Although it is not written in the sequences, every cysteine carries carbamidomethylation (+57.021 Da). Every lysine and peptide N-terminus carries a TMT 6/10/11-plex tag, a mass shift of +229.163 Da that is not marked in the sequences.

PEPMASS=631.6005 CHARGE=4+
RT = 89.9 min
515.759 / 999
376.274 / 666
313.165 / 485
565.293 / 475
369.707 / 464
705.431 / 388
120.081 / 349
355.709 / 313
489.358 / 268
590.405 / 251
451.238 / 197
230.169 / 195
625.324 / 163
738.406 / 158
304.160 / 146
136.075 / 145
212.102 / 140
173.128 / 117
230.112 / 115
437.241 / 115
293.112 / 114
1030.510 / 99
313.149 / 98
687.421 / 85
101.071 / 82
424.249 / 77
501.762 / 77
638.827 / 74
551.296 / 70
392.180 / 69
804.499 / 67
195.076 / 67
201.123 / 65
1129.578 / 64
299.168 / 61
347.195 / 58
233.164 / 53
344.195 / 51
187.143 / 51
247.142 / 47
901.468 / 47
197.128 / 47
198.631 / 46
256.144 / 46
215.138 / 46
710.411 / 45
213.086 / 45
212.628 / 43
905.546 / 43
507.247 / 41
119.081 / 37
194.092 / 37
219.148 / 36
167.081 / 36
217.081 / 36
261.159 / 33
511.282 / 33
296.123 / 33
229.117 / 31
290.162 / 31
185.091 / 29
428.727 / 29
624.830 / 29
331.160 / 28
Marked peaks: 376.274: y1; 489.358: y2; 590.405: y3; 705.431: y4; 804.499: y5; 905.546: y6; 424.249: b2; 212.628: b2++; 511.282: b3; 256.144: b3++; 625.324: b4; 313.165: b4++; 738.406: b5; 369.707: b5++; 901.468: b6; 451.238: b6++; 1030.510: b7; 515.759: b7++; 1129.578: b8; 565.293: b8++; 638.827: b9++; 687.421: y4-H2O; 247.142: b3-H2O++; 304.160: b4-H2O++; 507.247: b7-NH3++; 710.411: a5; 173.128: int TV-CO; 187.143: int LT-CO; 197.128: int LT-H2O; 201.123: int TV; 212.102: int TQ-H2O; 215.138: int LT; 217.081: int DT; 229.117: int EV; 230.112: int TQ; 233.164: int FL-CO; 261.159: int FL; 293.112: int YE; 313.149: int TQT-H2O; 331.160: int TQT; 392.180: int YEV; 101.071: imm(Q); 120.081: imm(F); 136.075: imm(Y); 230.169: intact tag
Peptide call: GHSNIYEVFLTQTVDTLK - near certain
Molecular formula: C109[13C]8H185N25[15N]2O34
Error: -2.3 ppm
Protein match: Ubiquitin-like protein ISG15 (Isg15, Q64339)
Organism: Mus musculus
Order not shown by the fragments: G1-H2, L10-Q12

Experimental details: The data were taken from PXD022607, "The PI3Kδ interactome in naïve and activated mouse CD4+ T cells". Source species: Mus musculus. Recorded for this sample: material: CD4+ T cell blasts; extract: streptavidin affinity purification; mixed: p110δ-AviTag vs control pull-down, unstimulated vs TCR-stimulated. The peptides result from digestion with trypsin. The measurements used Q Exactive Plus as the mass spectrometer and HCD for fragmentation.